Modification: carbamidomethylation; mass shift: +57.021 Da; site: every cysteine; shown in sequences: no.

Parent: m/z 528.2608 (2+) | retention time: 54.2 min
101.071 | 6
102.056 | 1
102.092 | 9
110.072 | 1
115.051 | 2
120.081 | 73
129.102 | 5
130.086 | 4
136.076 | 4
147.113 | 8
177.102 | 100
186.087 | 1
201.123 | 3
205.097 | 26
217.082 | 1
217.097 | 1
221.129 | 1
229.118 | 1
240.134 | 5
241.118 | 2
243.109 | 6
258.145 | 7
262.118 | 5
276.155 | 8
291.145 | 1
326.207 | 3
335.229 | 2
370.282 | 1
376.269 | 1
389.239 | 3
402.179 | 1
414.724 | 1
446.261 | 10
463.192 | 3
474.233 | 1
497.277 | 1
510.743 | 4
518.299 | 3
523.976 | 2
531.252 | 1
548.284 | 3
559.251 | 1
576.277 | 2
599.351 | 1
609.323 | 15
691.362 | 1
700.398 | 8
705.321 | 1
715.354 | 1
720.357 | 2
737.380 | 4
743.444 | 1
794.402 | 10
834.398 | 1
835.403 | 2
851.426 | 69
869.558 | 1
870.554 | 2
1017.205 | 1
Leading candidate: GFGGQYGIQ[Deamidated]K - confident, 99%
Chemical formula: C48H70N12O15
Calculated monoisotopic mass: 1054.5084 Da
Bonds covered: 8 of 9
From protein: Hematopoietic lineage cell-specific protein (HCLS1, P14317)
Location: 193-202
Organism: Homo sapiens
Neutral mass: 1054.507 Da
Order taken from the database: G1-F2
Interpreted peaks:
imm(Q) 101.071
int GG 115.051
imm(F) 120.081
y1-H2O 129.102
y1-NH3 130.086
imm(Y) 136.076
y1 147.113
a2 177.102
int GQ 186.087
b2 205.097
int GGQ 243.109
y2-H2O 258.145
b3 262.118
y2 276.155
y3 389.239
y4 446.261
y5 609.323
y6-NH3 720.357
y6 737.380
y7 794.402
y8-NH3 834.398
y8 851.426

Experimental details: Sample source (organism): Homo sapiens. Recorded for this sample: strain: Kit225; material: T-cells; silac mix: unstimulated (light), IL-2 5 min (medium), IL-15 5 min (heavy); method: triple SILAC, Q Exactive; extract: phosphotyrosine immunoprecipitation. Proteins were proteolysed with trypsin. The spectra were recorded with HCD fragmentation.